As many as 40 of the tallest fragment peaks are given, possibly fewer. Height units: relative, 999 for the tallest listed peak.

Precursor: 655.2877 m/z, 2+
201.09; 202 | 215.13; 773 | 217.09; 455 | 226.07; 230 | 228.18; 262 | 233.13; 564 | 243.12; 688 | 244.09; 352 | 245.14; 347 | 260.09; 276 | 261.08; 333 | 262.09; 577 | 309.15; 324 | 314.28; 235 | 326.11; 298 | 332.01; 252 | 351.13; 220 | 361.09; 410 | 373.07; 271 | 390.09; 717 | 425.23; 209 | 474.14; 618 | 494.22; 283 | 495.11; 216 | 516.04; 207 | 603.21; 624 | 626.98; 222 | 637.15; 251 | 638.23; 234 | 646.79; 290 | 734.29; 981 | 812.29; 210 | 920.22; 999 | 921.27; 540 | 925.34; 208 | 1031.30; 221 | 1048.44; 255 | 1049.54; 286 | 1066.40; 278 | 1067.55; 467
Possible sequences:
1. M[Oxidation]NQWMELADR, 99%
Modified residues: oxidation on M1
Chemical formula: C54H84N16O18S2
Backbone bonds with an ion: 6 of 9
Organism: Bacillus subtilis
Neutral mass: 1308.561 Da
Residues the ladder does not order: M1-N2, A8-R10
Fragment annotation:
262.09 → b(2)
361.09 → y(3)
373.07 → b(3)-NH3
390.09 → b(3)
474.14 → y(4)
603.21 → y(5)
734.29 → y(6)
920.22 → y(7)
921.27 → y(7) iso1
1031.30 → y(8)-NH3
1048.44 → y(8)

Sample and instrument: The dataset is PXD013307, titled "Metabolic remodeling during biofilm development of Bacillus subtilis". The sample is from Bacillus subtilis subsp. subtilis NCIB 3610 = ATCC 6051 = DSM 10. Recorded for this sample: strain: NCIB 3610; material: pellicle biofilm cells; time: 32 h. Peptides were generated by digestion with trypsin. The peptide ions were fragmented by HCD. Fragment tolerance: 0.5 m/z.